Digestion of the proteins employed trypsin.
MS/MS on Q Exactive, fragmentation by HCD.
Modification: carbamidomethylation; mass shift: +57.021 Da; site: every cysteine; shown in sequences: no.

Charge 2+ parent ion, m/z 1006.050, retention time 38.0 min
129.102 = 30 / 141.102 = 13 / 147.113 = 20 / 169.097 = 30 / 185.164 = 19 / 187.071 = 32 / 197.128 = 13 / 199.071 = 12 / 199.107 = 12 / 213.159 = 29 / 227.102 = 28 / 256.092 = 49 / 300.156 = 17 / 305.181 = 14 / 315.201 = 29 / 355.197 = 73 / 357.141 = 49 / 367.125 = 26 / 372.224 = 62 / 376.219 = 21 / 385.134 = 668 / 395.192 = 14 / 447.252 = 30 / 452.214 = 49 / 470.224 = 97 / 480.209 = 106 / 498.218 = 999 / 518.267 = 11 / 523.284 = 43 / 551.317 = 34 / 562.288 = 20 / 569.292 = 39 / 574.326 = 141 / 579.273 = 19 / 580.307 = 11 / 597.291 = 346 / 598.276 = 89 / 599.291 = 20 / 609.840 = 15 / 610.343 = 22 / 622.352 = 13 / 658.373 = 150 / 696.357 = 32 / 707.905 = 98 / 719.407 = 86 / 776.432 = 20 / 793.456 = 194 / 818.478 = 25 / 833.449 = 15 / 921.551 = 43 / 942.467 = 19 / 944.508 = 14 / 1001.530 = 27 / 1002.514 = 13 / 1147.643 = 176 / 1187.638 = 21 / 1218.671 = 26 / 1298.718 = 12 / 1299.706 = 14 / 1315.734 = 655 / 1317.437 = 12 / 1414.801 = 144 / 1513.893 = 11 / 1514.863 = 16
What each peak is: 147.113 -> y1, 315.201 -> y3, 372.224 -> y4, 793.456 -> y8, 921.551 -> y9, 1147.643 -> y11, 574.326 -> y11²⁺, 1218.671 -> y12, 609.840 -> y12²⁺, 1315.734 -> y13, 658.373 -> y13²⁺, 1414.801 -> y14, 707.905 -> y14²⁺, 199.071 -> b2, 256.092 -> b3, 385.134 -> b4, 498.218 -> b5, 597.291 -> b6, 696.357 -> b7, 129.102 -> y1-H2O, 355.197 -> y4-NH3, 580.307 -> y6-NH3, 776.432 -> y8-NH3, 1298.718 -> y13-NH3, 367.125 -> b4-H2O, 480.209 -> b5-H2O, 579.273 -> b6-H2O, 357.141 -> a4, 470.224 -> a5, 569.292 -> a6, 141.102 -> internal PA-CO, 169.097 -> internal PA, 185.164 -> internal LV-CO, 187.071 -> internal GE, 197.128 -> internal VP, 199.107 -> internal PE-CO, 213.159 -> internal LV, 227.102 -> internal PE, 300.156 -> internal GEL, 395.192 -> internal PAPE, 523.284 -> internal PAPEK, 551.317 -> internal PEKPV, 610.343 -> y12²⁺ M+1
Leading candidate: TN(-17.03)GELVVPAPEKPVPQGPAK [75%] or none of these [25%]
Measured neutral mass: 2010.085 Da